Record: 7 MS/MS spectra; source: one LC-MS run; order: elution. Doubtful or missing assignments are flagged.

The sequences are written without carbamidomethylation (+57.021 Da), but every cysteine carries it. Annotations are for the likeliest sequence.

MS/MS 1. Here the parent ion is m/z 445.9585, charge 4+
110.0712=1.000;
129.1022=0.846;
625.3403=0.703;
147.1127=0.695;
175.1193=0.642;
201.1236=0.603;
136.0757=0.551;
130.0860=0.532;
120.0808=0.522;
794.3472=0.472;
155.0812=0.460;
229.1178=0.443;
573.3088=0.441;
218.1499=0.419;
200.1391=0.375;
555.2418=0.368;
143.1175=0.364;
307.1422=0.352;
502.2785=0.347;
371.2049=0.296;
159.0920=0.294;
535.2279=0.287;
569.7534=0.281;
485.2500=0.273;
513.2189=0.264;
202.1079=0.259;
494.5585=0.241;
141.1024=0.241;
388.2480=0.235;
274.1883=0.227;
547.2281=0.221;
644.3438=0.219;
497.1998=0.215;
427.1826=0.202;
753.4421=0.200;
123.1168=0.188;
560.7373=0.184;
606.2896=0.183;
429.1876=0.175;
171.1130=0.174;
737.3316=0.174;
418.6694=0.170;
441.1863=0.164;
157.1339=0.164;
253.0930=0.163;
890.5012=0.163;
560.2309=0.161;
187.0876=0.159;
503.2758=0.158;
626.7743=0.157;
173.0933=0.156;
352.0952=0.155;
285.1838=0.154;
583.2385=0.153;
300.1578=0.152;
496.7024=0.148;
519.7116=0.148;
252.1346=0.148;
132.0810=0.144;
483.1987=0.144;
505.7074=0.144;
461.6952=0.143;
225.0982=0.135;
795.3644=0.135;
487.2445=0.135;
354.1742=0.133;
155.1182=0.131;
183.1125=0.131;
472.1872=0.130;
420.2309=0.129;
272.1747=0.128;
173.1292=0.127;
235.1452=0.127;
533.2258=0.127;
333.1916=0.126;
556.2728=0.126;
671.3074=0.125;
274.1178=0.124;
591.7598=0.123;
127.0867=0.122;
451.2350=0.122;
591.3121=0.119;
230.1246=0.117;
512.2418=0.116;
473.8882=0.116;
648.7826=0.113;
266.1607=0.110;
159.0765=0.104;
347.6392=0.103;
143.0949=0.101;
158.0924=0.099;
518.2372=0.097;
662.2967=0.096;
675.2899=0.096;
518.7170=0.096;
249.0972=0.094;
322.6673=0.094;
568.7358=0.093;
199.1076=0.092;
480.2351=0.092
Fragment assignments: 175.12 [y(1)] | 274.19 [y(2)] | 502.28 [y(4)] | 573.31 [y(5)] | 644.34 [y(6)] | 535.23 [y(10)++] | 591.76 [y(11)++] | 229.12 [b(2)] | 300.16 [b(3)] | 158.09 [y(1)-NH3] | 371.20 [y(3)-NH3] | 485.25 [y(4)-NH3] | 556.27 [y(5)-NH3] | 583.24 [y(11)-NH3++] | 201.12 [a(2)]
Match: VEAPTTLGDNTAANNVR plus a calcium ion in place of two protons (+37.947 Da), site not determined
ID confidence: 0.90
Other possibilities: none in contention

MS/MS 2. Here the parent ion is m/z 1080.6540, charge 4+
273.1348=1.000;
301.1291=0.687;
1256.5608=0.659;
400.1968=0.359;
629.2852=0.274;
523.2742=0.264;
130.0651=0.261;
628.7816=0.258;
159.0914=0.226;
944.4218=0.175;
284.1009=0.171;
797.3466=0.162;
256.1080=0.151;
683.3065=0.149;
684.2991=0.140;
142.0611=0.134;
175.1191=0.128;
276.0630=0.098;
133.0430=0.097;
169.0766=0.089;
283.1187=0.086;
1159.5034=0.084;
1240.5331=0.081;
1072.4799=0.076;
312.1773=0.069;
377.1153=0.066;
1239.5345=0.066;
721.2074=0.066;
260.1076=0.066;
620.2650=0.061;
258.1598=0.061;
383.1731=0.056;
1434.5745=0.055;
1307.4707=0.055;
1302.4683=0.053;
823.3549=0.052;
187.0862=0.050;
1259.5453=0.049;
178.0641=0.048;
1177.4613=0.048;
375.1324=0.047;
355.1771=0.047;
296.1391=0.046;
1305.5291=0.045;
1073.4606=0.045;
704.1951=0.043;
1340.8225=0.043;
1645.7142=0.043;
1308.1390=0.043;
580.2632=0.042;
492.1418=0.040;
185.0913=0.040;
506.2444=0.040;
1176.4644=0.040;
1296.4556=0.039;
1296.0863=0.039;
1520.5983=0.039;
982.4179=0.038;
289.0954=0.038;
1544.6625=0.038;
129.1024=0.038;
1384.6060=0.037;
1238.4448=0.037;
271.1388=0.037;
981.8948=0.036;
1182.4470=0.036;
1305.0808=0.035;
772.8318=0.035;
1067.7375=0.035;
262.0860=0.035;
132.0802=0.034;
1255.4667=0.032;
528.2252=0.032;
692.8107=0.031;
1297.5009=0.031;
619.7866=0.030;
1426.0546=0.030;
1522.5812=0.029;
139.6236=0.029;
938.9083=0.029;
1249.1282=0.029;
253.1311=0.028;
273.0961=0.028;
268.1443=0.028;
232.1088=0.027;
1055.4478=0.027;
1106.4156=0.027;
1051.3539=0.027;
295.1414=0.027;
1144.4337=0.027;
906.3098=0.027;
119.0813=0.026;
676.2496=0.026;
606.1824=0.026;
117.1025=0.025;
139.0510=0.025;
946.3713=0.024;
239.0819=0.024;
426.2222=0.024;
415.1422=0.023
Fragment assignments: 175.12 [y(1)] | 312.18 [y(2)] | 426.22 [y(3)] | 523.27 [y(4)] | 683.31 [y(5)] | 797.35 [y(6)] | 944.42 [y(7)] | 1072.48 [y(8)] | 1159.50 [y(9)] | 580.26 [y(9)++] | 1256.56 [y(10)] | 628.78 [y(10)++] | 1384.61 [y(11)] | 692.81 [y(11)++] | 1544.66 [y(12)] | 772.83 [y(12)++] | 1645.71 [y(13)] | 823.35 [y(13)++] | 981.89 [y(16)++] | 1176.46 [y(19)++] | 1240.53 [y(20)++] | 1434.57 [y(24)++] | 1520.60 [y(26)++] | 1307.47 [y(33)+++] | 301.13 [b(2)] | 400.20 [b(3)] | 506.24 [y(4)-NH3] | 1055.45 [y(8)-NH3] | 528.23 [y(8)-NH3++] | 1239.53 [y(10)-NH3] | 619.79 [y(10)-H2O++] | 620.27 [y(10)-NH3++] | 684.30 [y(11)-NH3++] | 1426.05 [y(24)-NH3++] | 283.12 [b(2)-H2O] | 284.10 [b(2)-NH3] | 383.17 [b(3)-NH3] | 273.13 [a(2)] | 185.09 [internal PS] | 260.11 [internal VC] | 262.09 [internal TC] | 276.06 [internal CD] | 289.10 [internal CQ] | 375.13 [internal VCD] | 377.12 [internal CDT] | 492.14 [internal CDTD] | 133.04 [imm C(cam)] | 159.09 [imm W] | 629.29 [y(10)++ 13C]
Match: NWVCDTDNDCGDGSDEKN[Deamidated]CNSTETCQPSQFNCPNHR
ID confidence: 0.50
Other possibilities: NWVCDTDNDCGDGSDEKNCN[Deamidated]STETCQPSQFNCPNHR 0.40
The site of the modification is ambiguous.

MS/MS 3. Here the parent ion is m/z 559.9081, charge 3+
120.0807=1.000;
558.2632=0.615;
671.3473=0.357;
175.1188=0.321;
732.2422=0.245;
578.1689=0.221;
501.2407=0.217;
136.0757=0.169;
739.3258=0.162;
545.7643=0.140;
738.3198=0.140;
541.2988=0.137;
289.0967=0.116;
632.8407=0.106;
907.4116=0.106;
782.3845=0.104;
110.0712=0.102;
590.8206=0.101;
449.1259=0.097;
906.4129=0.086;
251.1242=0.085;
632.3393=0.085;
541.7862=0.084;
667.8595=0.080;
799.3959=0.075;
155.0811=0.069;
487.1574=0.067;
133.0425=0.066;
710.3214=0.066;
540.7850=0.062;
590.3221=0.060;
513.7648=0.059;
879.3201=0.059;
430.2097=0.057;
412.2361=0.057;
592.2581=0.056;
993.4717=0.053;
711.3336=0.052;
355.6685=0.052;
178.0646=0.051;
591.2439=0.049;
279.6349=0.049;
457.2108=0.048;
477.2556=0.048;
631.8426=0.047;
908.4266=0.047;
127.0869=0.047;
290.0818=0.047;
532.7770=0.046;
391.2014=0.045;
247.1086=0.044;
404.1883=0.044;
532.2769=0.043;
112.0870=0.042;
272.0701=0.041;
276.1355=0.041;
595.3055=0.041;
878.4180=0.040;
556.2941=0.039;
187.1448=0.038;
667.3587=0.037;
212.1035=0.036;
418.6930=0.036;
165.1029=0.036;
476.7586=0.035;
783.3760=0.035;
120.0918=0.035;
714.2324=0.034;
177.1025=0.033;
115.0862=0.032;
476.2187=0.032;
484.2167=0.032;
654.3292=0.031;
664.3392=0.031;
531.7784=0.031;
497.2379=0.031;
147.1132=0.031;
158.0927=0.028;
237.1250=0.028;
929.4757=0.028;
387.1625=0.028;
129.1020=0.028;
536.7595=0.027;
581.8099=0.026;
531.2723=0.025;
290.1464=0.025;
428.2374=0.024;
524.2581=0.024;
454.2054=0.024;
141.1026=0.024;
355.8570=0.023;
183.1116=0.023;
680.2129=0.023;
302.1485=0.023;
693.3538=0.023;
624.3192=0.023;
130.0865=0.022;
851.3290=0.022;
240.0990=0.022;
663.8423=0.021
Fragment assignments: 175.12 [y(1)] | 290.15 [y(2)] | 404.19 [y(3)] | 501.24 [y(4)] | 251.12 [y(4)++] | 558.26 [y(5)] | 279.63 [y(5)++] | 671.35 [y(6)] | 289.10 [b(2)] | 449.13 [b(3)] | 578.17 [b(4)] | 732.24 [b(6)] | 879.32 [b(7)] | 158.09 [y(1)-NH3] | 387.16 [y(3)-NH3] | 484.22 [y(4)-NH3] | 782.38 [y(7)-NH3] | 272.07 [b(2)-NH3] | 714.23 [b(6)-H2O] | 133.04 [a(1)] | 127.09 [internal PG-CO] | 155.08 [internal PG] | 212.10 [internal PN] | 276.14 [internal FQ] | 290.08 [internal CE] | 302.15 [internal PGF] | 430.21 [internal PGFQ] | 112.09 [imm R-NH3] | 120.08 [imm F]
Match: CQCEPGFQLGPNN[Deamidated]R
ID confidence: 0.98
Other possibilities: none in contention
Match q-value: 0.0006

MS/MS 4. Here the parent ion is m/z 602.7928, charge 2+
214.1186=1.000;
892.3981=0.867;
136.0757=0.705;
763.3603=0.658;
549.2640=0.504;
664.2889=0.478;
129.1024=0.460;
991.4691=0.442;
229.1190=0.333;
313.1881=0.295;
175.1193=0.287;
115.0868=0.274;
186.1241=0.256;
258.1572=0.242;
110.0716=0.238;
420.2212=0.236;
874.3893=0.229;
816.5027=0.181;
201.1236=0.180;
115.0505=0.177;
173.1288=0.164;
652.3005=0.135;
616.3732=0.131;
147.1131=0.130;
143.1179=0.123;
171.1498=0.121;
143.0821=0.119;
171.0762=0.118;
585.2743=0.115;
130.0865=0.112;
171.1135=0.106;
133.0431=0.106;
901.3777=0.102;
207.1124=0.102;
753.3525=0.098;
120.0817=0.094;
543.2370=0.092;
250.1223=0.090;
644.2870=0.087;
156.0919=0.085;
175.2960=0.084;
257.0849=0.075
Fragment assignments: 175.12 [y(1)] | 420.22 [y(4)] | 549.26 [y(5)] | 664.29 [y(6)] | 763.36 [y(7)] | 892.40 [y(8)] | 991.47 [y(9)] | 115.05 [b(1)] | 214.12 [b(2)] | 313.19 [b(3)] | 258.16 [y(2)-H2O] | 874.39 [y(8)-H2O] | 186.12 [a(2)] | 201.12 [internal VE-CO] | 229.12 [internal VE]
Match: [Carbamyl]-AVVEVDESGTR
ID confidence: 0.85
Other possibilities: anything else 0.15
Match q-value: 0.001

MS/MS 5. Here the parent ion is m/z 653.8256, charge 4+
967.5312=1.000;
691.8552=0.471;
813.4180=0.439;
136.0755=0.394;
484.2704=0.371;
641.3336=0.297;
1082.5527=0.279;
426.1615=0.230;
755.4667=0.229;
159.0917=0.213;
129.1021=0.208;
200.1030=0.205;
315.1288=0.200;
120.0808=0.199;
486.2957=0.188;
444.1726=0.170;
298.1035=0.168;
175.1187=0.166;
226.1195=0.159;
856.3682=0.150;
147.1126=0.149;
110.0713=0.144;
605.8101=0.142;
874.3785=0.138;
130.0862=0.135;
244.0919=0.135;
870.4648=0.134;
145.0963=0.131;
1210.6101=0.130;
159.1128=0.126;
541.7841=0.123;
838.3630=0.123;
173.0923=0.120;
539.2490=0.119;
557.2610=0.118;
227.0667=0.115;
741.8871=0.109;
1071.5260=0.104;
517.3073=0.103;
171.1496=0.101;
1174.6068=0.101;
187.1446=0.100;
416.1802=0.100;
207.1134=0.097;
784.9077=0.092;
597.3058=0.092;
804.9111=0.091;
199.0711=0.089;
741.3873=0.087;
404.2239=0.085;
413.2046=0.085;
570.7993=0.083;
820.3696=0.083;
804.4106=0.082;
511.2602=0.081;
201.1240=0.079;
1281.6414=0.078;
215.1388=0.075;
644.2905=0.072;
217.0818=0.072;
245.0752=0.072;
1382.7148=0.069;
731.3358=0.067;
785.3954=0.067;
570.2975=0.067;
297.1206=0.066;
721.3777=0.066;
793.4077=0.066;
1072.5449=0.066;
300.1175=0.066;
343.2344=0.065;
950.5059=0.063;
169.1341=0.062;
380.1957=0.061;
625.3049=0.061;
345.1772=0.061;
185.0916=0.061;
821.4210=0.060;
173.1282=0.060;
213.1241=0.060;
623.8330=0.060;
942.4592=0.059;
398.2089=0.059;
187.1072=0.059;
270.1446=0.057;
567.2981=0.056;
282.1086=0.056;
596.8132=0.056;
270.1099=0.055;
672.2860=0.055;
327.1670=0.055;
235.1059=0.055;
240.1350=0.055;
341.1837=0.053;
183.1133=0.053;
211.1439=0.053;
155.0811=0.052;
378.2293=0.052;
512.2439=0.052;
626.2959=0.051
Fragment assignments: 147.11 [y(1)] | 343.23 [y(3)] | 755.47 [y(7)] | 378.23 [y(7)++] | 870.46 [y(8)] | 967.53 [y(9)] | 484.27 [y(9)++] | 1082.55 [y(10)] | 541.78 [y(10)++] | 1210.61 [y(11)] | 605.81 [y(11)++] | 1281.64 [y(12)] | 641.33 [y(12)++] | 1382.71 [y(13)] | 691.86 [y(13)++] | 741.39 [y(14)++] | 784.91 [y(15)++] | 813.42 [y(16)++] | 245.08 [b(2)] | 444.17 [b(4)] | 557.26 [b(5)] | 672.29 [b(6)] | 874.38 [b(8)] | 129.10 [y(1)-H2O] | 130.09 [y(1)-NH3] | 950.51 [y(9)-NH3] | 596.81 [y(11)-H2O++] | 597.31 [y(11)-NH3++] | 804.41 [y(16)-H2O++] | 804.91 [y(16)-NH3++] | 227.07 [b(2)-H2O] | 298.10 [b(3)-H2O] | 426.16 [b(4)-H2O] | 539.25 [b(5)-H2O] | 856.37 [b(8)-H2O] | 217.08 [a(2)] | 416.18 [a(4)] | 644.29 [a(6)] | 145.10 [internal TA-CO] | 155.08 [internal TA-H2O] | 159.11 [internal SV-CO] | 173.09 [internal TA] | 173.13 [internal VT-CO] | 183.11 [internal VT-H2O] | 187.11 [internal SV] | 187.14 [internal TI-CO] | 200.10 [internal AQ] | 201.12 [internal VT] | 215.14 [internal TI] | 244.09 [internal QD] | 315.13 [internal DAQ] | 345.18 [internal GSVT] | 511.26 [internal PDAAR] | 625.30 [internal PDAARN] | 741.89 [y(14)++ 13C]
Match: EDAQIN[Deamidated]TTIGSVTAQDPDAARNPVK
ID confidence: 0.90
Other possibilities: none in contention

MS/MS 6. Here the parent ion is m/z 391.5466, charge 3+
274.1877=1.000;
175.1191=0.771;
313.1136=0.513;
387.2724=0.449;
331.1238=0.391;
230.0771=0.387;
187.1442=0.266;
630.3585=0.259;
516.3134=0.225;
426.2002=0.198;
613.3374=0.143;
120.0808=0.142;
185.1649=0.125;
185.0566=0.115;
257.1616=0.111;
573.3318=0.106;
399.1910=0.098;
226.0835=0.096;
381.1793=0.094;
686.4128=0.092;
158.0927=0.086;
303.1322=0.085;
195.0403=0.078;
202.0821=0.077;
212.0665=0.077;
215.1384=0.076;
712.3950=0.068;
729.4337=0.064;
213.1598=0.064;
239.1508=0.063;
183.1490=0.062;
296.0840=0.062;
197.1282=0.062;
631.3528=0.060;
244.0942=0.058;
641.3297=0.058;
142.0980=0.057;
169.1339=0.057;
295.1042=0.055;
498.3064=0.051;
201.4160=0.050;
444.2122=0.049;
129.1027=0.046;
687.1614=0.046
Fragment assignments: 175.12 [y(1)] | 274.19 [y(2)] | 387.27 [y(3)] | 516.31 [y(4)] | 630.36 [y(5)] | 729.43 [y(6)] | 230.08 [b(2)] | 331.12 [b(3)] | 444.21 [b(4)] | 158.09 [y(1)-NH3] | 257.16 [y(2)-NH3] | 498.31 [y(4)-H2O] | 613.34 [y(5)-NH3] | 712.40 [y(6)-NH3] | 212.07 [b(2)-H2O] | 313.11 [b(3)-H2O] | 426.20 [b(4)-H2O] | 202.08 [a(2)] | 303.13 [a(3)] | 185.16 [internal IV-CO] | 187.14 [internal TI-CO] | 197.13 [internal TI-H2O] | 213.16 [internal IV] | 215.14 [internal TI] | 226.08 [internal NE-H2O] | 244.09 [internal NE]
Match: N[Deamidated]NTIVNELVR
ID confidence: 0.85
Other possibilities: NN[Deamidated]TIVNELVR 0.15
The site of the modification is ambiguous.
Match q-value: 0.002

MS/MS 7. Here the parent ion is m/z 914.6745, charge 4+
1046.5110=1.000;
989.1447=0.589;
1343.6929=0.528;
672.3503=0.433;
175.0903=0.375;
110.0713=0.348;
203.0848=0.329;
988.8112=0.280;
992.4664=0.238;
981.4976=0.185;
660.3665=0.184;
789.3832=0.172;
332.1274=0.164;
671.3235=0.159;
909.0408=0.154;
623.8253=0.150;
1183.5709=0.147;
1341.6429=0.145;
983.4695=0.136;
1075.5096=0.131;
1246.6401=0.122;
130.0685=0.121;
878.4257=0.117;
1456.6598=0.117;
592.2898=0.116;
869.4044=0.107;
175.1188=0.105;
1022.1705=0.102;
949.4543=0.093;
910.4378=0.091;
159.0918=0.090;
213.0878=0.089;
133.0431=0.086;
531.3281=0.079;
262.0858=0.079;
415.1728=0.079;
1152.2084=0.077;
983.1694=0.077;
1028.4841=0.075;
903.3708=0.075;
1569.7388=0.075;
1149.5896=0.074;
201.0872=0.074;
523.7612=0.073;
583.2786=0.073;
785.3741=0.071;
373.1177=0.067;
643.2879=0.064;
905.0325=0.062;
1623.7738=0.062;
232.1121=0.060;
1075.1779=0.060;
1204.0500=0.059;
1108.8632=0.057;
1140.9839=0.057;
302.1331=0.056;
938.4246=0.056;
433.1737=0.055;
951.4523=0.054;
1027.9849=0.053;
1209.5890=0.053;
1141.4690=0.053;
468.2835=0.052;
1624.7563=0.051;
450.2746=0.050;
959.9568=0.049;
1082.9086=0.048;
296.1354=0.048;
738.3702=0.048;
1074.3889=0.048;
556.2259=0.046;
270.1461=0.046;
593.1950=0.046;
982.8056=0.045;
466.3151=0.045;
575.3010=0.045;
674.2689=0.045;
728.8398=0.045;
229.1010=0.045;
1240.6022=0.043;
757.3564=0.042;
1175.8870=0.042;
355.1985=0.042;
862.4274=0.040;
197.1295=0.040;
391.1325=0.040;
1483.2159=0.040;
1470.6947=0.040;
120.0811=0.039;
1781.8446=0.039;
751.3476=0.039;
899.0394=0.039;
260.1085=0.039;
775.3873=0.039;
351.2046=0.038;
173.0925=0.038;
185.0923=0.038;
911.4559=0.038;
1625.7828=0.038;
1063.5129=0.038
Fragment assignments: 175.12 [y(1)] | 531.33 [y(5)] | 660.37 [y(6)] | 775.39 [y(7)] | 862.43 [y(8)] | 949.45 [y(9)] | 1046.51 [y(10)] | 523.76 [y(10)++] | 1183.57 [y(11)] | 592.29 [y(11)++] | 1341.64 [y(13)] | 671.32 [y(13)++] | 869.40 [y(16)++] | 988.81 [y(27)+++] | 1075.18 [y(29)+++] | 1108.86 [y(30)+++] | 203.08 [b(2)] | 332.13 [b(3)] | 433.17 [b(4)] | 593.20 [b(5)] | 1028.48 [y(10)-H2O] | 583.28 [y(11)-H2O++] | 415.17 [b(4)-H2O] | 674.27 [b(6)-H2O] | 983.47 [b(9)-H2O] | 175.09 [a(2)] | 173.09 [internal TA] | 185.09 [internal PS] | 197.13 [internal VP] | 201.09 [internal AE] | 232.11 [internal CV-CO] | 260.11 [internal CV] | 262.09 [internal TC] | 296.14 [internal GTH] | 302.13 [internal AET] | 466.32 [internal PVLR] | 110.07 [imm H] | 133.04 [imm C(cam)] | 159.09 [imm W] | 989.14 [y(27)+++ 13C] | 1075.51 [y(29)+++ 13C]
Match: MAETCVPVLRCNTAAPM[Oxidation]WLN[Ammonia-loss]GTHPSSDEGIVSR
ID confidence: 0.15
Other possibilities: MAETCVPVLRCN[Ammonia-loss]TAAPM[Oxidation]WLNGTHPSSDEGIVSR 0.10; MAETCVP[Oxidation]VLRCNTAAPMWLN[Ammonia-loss]GTHPSSDEGIVSR 0.10; anything else 0.65
The site of the modification is ambiguous.

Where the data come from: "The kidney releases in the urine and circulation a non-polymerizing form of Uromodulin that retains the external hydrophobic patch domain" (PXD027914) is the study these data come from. The specimen is from Homo sapiens. Sample conditions: material: urine; method: Orbitrap Exploris 480, FAIMS 3 compensation voltages, 180 min gradient. Cleavage enzyme: trypsin. Fragmentation was carried out by HCD.